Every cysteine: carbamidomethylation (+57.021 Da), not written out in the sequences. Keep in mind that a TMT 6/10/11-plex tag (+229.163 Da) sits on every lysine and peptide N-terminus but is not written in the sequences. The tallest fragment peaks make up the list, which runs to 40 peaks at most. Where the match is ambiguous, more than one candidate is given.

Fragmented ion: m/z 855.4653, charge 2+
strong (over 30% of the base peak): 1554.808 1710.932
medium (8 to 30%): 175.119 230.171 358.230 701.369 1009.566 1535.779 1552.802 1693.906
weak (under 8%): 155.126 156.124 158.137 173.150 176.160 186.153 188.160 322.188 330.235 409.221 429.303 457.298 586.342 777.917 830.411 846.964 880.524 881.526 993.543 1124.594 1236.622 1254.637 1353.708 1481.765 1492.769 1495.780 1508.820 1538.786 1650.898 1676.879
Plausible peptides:
1. QVEDEKNSFR (0.99)
Elemental formula: C68[13C]8H122N18[15N]2O24; Mass error: +0.6 ppm; Share of listed intensity explained: 30%; Bonds covered: 8 of 9; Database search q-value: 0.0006; Protein match: Myosin-9 (MYH9, P35579); Observed mass: 1708.916 Da; Residues whose order the peaks leave open: K6-N7
Peak identities: 175.12 = y1 | 230.17 = tag ion | 322.19 = y2 | 330.24 = a1 | 358.23 = b1 | 409.22 = y3 | 429.30 = a2 | 457.30 = b2 | 586.34 = b3 | 701.37 = b4 | 830.41 = b5 | 880.52 = y5 | 1009.57 = y6 | 1124.59 = y7

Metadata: The sample was obtained from Homo sapiens. The sample: strain: iPSC line with NKX2-1 GFP and SFTPC tdTomato reporters; material: iPSC-derived alveolar epithelial type 2 cells; genotype: doxycycline-inducible KRAS G12D in AAVS1; extract: whole proteome; tmt mix: doxycycline vs vehicle. Digestion of the proteins employed trypsin. Data were collected on Q Exactive HF-X. The software merged each recognised isotope cluster into one peak at charge 1.